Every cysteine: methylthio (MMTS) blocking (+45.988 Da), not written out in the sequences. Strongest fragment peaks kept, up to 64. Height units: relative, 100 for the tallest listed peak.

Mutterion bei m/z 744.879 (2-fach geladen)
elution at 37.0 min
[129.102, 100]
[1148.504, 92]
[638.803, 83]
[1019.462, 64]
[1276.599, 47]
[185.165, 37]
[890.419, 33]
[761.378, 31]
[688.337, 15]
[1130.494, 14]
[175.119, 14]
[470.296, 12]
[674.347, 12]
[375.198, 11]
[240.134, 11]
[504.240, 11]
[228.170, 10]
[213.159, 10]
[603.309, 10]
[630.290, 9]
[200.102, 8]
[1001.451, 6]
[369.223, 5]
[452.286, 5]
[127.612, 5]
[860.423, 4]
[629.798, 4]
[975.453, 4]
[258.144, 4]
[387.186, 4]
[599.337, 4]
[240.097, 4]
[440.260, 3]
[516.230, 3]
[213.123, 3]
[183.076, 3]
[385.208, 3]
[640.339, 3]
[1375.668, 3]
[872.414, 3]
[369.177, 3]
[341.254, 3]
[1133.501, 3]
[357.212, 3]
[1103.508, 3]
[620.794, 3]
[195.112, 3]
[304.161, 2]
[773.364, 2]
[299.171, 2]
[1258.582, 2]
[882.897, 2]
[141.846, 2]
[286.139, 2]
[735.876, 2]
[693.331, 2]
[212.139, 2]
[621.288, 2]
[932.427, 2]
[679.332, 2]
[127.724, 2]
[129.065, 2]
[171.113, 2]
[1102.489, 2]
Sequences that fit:
  IVKEEESAVEAER (secure, 99%)
Modified residues: none
Share of listed intensity explained: 76%
Order taken from the database: none
What each peak is: 1148.504 (y10), 638.803 (y11(2+)), 1019.462 (y9), 1276.599 (y11), 185.165 (a2), 890.419 (y8), 761.378 (y7), 688.337 (y12(2+)), 1130.494 (y10-H2O), 175.119 (y1), 470.296 (b4), 674.347 (y6), 375.198 (y3), 240.134 (KE-H2O internal), 504.240 (y4), 228.170 (VK internal), 213.159 (b2), 603.309 (y5), 630.290 (y11-NH3(2+)), 1001.451 (y9-H2O), 452.286 (b4-H2O), 629.798 (y11-H2O(2+)), 258.144 (KE internal), 387.186 (KEE internal), 599.337 (b5), 516.230 (KEEE internal), 1375.668 (y12), 872.414 (y8-H2O), 369.177 (KEE-H2O internal), 341.254 (b3), 357.212 (VKE internal), 304.161 (y2), 1258.582 (y11-H2O), 735.876 (precursor-H2O(2+)), 679.332 (y12-H2O(2+)), 171.113 (AV internal)

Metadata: The sample originates from Marchantia polymorpha. The protease used was trypsin. Data were collected with HCD fragmentation on Orbitrap Exploris 480.